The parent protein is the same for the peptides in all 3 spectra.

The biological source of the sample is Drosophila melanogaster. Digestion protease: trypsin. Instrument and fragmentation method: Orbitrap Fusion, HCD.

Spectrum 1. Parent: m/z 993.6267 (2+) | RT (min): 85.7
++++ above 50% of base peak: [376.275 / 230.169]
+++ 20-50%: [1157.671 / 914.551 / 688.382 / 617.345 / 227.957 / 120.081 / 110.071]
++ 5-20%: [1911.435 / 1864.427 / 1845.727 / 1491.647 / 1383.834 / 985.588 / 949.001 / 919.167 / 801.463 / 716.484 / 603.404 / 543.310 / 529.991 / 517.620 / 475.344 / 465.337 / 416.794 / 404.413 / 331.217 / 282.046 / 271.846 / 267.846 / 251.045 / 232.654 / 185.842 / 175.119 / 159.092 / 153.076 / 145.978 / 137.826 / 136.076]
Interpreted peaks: 230.169 [tag ion] | 376.275 [y1] | 688.382 [b5] | 914.551 [b7] | 617.345 [b4] | 1157.671 [b10] | 1383.834 [b12] | 801.463 [b6] | 603.404 [y3] | 716.484 [y4] | 331.217 [b1] | 475.344 [y2] | 985.588 [b8]
Plausible peptides:
1. [+229.1629]-TTGQALLATALIQVK[+229.1629] - 0.99

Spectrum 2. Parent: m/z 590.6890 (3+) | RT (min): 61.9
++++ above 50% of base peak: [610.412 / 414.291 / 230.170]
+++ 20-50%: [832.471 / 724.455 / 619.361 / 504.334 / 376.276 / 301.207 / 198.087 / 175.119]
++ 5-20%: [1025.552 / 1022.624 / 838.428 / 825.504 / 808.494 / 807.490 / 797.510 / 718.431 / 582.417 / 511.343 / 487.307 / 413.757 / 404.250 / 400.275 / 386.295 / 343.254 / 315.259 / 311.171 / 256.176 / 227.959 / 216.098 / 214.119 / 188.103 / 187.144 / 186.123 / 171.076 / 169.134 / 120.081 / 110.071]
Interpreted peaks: 414.291 [b2] | 230.170 [tag ion] | 610.412 [b4] | 724.455 [b5] | 504.334 [y2] | 619.361 [y3] | 376.276 [y1] | 832.471 [y5] | 301.207 [b1] | 198.087 [int. NT-18] | 186.123 [int. VN-28] | 214.119 [int. VN] | 582.417 [a4] | 825.504 [b6] | 487.307 [y2-17] | 807.490 [b6-18] | 718.431 [y4] | 216.098 [int. NT] | 311.171 [int. PVN] | 797.510 [a6] | 511.343 [b3] | 386.295 [a2] | 188.103 [int. NT-28]
Plausible peptides:
1. [+229.1629]-ALPVNTINVDQK[+229.1629] - 0.99

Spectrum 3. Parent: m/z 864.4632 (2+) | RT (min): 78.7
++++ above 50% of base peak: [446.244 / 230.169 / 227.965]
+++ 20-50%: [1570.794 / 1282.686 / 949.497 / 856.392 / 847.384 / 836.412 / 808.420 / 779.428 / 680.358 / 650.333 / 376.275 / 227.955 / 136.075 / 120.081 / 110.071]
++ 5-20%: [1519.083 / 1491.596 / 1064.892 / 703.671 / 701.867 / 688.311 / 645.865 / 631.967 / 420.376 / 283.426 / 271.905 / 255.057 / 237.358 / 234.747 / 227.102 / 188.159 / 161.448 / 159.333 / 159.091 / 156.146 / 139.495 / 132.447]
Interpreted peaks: 230.169 [tag ion] | 446.244 [b2] | 680.358 [y4] | 949.497 [b6] | 808.420 [a5] | 120.081 [F immonium] | 1282.686 [y9] | 836.412 [b5] | 779.428 [y5] | 650.333 [b4] | 376.275 [y1] | 159.091 [W immonium]
Plausible peptides:
1. [+229.1629]-TDFGWIVSGC[+57.0215]K[+229.1629] - 0.99

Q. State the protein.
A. ORF (ORF, Q8I7Q1).